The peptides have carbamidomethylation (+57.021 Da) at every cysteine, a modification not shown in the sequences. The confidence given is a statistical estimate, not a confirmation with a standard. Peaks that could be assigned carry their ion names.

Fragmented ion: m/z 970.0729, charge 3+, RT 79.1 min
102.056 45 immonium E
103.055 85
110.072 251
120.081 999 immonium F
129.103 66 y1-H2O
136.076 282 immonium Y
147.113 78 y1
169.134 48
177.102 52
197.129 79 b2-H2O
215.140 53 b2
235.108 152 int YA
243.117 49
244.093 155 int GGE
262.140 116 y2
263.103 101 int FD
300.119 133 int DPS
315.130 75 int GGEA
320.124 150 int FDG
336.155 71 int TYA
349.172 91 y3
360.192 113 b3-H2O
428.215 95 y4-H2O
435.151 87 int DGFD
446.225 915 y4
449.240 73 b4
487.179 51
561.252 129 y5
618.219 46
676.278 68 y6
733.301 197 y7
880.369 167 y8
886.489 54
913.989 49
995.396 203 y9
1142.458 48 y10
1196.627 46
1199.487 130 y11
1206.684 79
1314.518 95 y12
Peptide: LTYAYFMGGEAGDAFDGFDFGDDPSDK (99%)
Explained intensity: 86%
Cleavages seen: 14 of 26
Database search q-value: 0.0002
Protein match: Fibrinogen gamma chain (FGG, F6W2Y1)
Species: Equus caballus
Precursor neutral mass: 2907.197 Da
Order not fixed by the main ion series: L1-T2, Y3-A4, Y5-F15

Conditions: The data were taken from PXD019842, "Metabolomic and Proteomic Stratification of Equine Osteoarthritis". Biological source: Equus caballus. Conditions of this sample: material: synovial fluid; extract: ProteoMiner depleted. Proteins were proteolysed with trypsin. These spectra were measured on Q Exactive.